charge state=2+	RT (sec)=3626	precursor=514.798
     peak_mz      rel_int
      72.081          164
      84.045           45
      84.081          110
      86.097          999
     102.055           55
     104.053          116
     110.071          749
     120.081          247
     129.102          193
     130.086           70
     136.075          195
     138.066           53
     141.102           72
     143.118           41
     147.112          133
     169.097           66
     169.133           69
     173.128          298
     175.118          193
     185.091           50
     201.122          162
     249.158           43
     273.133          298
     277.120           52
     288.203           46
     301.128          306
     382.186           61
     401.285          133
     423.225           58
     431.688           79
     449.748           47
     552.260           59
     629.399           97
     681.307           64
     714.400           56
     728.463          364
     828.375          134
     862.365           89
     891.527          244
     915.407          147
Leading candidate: HYVLDLLR
Confidence: 99%
Modified residues: none
Molecular formula: C48H77N13O12
Calculated monoisotopic mass: 1027.5815 Da
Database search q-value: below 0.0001
Organism: Nasonia vitripennis
Annotation: 72.08: Imm-V, 86.10: Imm-L/I, 110.07: Imm-H, 136.08: Imm-Y, 175.12: y1, 273.13: a2, 288.20: y2, 301.13: b2, 382.19: b3-H2O, 401.29: y3, 629.40: y5, 728.46: y6, 891.53: y7

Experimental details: Material from Nasonia vitripennis was analysed. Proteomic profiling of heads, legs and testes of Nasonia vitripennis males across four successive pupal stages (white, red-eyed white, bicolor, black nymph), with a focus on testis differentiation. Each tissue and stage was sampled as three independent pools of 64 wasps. Protease used: trypsin. Acquisition instrument: Q Exactive HF.